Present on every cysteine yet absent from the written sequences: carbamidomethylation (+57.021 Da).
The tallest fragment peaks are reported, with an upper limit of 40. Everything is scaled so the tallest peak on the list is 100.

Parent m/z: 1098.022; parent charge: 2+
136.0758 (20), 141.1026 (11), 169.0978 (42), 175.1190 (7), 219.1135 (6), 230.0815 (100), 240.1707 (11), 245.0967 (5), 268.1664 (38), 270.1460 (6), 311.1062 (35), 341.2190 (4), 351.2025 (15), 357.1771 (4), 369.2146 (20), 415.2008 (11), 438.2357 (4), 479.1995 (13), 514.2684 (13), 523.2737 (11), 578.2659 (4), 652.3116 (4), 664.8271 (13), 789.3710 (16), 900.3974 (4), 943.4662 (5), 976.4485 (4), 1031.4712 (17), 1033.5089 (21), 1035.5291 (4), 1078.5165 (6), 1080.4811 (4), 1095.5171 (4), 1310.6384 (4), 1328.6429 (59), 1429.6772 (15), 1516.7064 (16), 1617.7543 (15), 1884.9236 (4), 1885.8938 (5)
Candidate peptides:
  YM(ox)PAVTSTPTVNQHETSTSK [secure]
Modifications: oxidation on M2
Explained intensity: 65%
Backbone bonds with an ion: 10 of 19
Neutral mass: 2194.029 Da
Assigned peaks: 523.2737 is y5+, 652.3116 is y6+, 789.3710 is y7+, 1031.4712 is y9+, 1328.6429 is y12+, 664.8271 is y12++, 1429.6772 is y13+, 1516.7064 is y14+, 1617.7543 is y15+, 1884.9236 is y18+, 311.1062 is b2+, 479.1995 is b4+, 578.2659 is b5+, 900.3974 is y8-NH3+, 1310.6384 is y12-H2O+, 514.2684 is b5-CH4SO+, 141.1026 is internal PA-CO, 169.0978 is internal PA, 245.0967 is internal M(ox)P, 268.1664 is internal PAV, 369.2146 is internal PAVT, 415.2008 is internal M(ox)PAV, 136.0758 is imm(Y)

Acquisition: The sample originates from Homo sapiens. Recorded for this sample: material: purified centrosomes; extract: centrosome fraction; method: nanoLC-MS/MS, Q Exactive. The sample was digested using trypsin. MS2 fragmentation method: HCD.